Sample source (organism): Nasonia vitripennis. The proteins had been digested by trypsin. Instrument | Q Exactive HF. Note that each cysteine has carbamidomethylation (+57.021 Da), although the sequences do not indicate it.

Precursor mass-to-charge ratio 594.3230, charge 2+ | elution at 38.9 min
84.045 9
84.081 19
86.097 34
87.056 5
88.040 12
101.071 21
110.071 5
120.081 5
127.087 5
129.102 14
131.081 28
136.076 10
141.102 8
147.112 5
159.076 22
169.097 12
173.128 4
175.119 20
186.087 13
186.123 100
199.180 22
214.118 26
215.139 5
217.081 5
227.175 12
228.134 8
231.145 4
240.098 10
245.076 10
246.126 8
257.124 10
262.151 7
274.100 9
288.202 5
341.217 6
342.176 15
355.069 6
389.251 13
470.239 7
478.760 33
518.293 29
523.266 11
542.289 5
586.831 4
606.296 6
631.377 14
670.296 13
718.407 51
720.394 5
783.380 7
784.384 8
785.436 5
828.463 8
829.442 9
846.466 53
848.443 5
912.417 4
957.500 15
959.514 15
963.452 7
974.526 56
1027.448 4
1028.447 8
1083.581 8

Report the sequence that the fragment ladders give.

The precursor, m/z 594.3230 with charge state 2+, has neutral mass 1186.631 Da.

y ladder (C-terminus first), start = water + proton (19.018):
y1 175.119: +156.101 = R
y2 288.202: +113.083 = L/I
y3 389.251: +101.049 = T
y4 518.293: +129.042 = E
y5 631.377: +113.084 = L/I
y6 718.407: +87.030 = S
y7 846.466: +128.059 = Q
y8 974.526: +128.060 = Q
Whole peptide (MH+) minus the last y ion: 213.11 = a gap that could be G + R, or N + V

b series, N-terminal end first, starting from the mass of a proton (1.007):
b2 214.118: +213.111 = a gap that could be G + R, or N + V
b3 342.176: +128.058 = Q
b4 470.239: +128.063 = Q

These steps get as far as {213.111}QQSLETLR, leaving the gaps open. Each L may be isoleucine.

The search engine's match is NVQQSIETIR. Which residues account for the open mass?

Gap 213.111 -> NV (213.111)
Total: 1186.631 Da calculated, 1186.631 Da from the precursor.

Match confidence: 99%
Assignments: {"y1": 175.119, "y2": 288.202, "y3": 389.251, "y4": 518.293, "y5": 631.377, "y6": 718.407, "y7": 846.466, "y8": 974.526, "b2": 214.118, "b3": 342.176, "b4": 470.239, "y7-H2O": 828.463, "y7-NH3": 829.442, "y8-NH3": 957.500, "y8-H2O 2+": 478.760, "a1": 87.056, "a2": 186.123, "internal TI": 215.139, "internal VQ": 228.134, "internal QQ": 257.124, "E-H2O immonium": 84.045, "L/I immonium": 86.097, "Q immonium": 101.071}
Probably co-isolated: SADELM(+15.99)NFSR, 2+, precursor 593.26. Ions: b2 159.076, y2 262.151, y4 523.266, y5 670.296, y6 783.380, y7 912.417, y8 1027.448